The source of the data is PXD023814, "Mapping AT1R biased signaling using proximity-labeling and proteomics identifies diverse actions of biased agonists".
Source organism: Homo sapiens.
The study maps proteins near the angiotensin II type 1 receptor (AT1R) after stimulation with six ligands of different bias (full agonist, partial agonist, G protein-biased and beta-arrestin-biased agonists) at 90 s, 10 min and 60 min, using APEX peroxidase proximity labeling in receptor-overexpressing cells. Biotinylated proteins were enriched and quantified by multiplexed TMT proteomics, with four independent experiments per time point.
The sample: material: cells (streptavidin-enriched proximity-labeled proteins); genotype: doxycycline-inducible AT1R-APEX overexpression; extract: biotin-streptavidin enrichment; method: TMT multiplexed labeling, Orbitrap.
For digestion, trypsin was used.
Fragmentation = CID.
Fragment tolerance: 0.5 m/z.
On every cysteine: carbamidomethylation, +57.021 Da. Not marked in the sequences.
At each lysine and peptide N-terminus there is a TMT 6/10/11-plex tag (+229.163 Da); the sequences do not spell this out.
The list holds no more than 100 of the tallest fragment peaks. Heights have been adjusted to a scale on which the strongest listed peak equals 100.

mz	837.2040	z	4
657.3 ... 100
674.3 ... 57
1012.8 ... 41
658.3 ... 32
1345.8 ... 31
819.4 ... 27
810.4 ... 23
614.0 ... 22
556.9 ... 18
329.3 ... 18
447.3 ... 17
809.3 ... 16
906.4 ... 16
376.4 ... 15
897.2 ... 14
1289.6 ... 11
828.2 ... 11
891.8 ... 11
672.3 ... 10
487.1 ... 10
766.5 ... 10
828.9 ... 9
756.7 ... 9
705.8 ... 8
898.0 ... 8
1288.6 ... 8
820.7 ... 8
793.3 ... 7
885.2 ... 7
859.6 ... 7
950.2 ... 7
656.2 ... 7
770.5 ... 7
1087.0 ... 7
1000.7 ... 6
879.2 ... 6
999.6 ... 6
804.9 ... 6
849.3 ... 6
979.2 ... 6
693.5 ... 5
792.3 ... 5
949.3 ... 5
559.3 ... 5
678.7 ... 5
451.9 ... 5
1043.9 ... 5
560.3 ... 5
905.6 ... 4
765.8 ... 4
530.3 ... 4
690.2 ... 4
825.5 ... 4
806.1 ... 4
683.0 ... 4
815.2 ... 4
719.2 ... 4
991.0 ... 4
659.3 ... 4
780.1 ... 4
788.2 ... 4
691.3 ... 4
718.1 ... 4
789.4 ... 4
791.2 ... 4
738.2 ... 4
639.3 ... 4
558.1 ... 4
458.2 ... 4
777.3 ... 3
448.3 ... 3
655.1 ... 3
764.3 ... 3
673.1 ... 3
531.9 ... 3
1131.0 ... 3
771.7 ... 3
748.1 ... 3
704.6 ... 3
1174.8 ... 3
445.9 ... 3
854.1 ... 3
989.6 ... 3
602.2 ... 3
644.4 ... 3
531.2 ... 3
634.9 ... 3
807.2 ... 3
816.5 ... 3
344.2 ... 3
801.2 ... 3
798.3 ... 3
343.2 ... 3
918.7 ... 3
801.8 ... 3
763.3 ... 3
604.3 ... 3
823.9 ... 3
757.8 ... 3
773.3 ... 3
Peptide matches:
* LTSTNRPINPSTGELSTSSSSNDIPIAK [confident, 99%]
Molecular formula: C136[13C]8H243N37[15N]2O51; Calculated monoisotopic mass: 3344.7829 Da; Source protein: Colorectal mutant cancer protein (MCC, P23508); Protein positions: 298-325; Organism: Homo sapiens
Explained peaks: y1 = 376.4 | y2 = 447.3 | y4 = 657.3 | y4++ = 329.3 | y5 = 770.5 | y11++ = 674.3 | b1 = 343.2 | b8++ = 556.9 | b9++ = 614.0 | b11++ = 705.8 | b12++ = 756.7 | b15++ = 906.4 | b15-H2O++ = 897.2 | y2 iso1 = 448.3 | y4 iso1 = 658.3 | y5 iso1 = 771.7